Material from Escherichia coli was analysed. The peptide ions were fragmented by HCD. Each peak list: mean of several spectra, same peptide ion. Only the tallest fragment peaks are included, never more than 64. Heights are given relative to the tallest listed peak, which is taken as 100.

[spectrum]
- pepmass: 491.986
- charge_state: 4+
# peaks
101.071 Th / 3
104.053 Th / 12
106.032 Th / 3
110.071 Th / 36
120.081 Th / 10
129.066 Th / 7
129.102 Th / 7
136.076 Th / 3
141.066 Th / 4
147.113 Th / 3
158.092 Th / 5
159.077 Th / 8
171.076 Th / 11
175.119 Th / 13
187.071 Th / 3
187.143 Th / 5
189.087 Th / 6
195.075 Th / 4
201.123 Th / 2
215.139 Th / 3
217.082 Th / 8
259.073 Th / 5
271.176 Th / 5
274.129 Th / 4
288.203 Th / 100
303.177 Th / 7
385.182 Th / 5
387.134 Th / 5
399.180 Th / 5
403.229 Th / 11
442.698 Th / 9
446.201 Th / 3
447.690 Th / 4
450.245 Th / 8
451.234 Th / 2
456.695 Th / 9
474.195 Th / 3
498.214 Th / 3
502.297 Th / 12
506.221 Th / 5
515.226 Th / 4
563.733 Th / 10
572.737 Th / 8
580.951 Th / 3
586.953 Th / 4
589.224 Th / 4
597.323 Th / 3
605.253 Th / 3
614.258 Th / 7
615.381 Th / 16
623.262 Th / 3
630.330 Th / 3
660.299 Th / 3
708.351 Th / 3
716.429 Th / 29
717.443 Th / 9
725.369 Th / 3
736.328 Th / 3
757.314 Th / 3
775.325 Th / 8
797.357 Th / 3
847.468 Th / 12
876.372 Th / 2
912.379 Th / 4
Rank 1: [+57.0215]-TDAGMFDVSHMTIVDLR (confidence 55%); else TDAGM[+57.0215]FDVSHMTIVDLR (confidence 20%); else TDAGMFDVSH[+57.0215]MTIVDLR (confidence 15%)
Identified fragments (first sequence): 101.071 (int. AG-CO) | 104.053 (Imm-M) | 110.071 (Imm-H) | 120.081 (Imm-F) | 129.066 (int. AG) | 158.092 (y1-NH3) | 159.077 (b1) | 175.119 (y1) | 187.071 (int. DA) | 187.143 (int. TI-CO) | 215.139 (int. TI) | 271.176 (y2-NH3) | 288.203 (y2) | 403.229 (y3) | 502.297 (y4) | 615.381 (y5) | 708.351 (y12-NH3²⁺) | 716.429 (y6) | 717.443 (y6 isotope) | 847.468 (y7)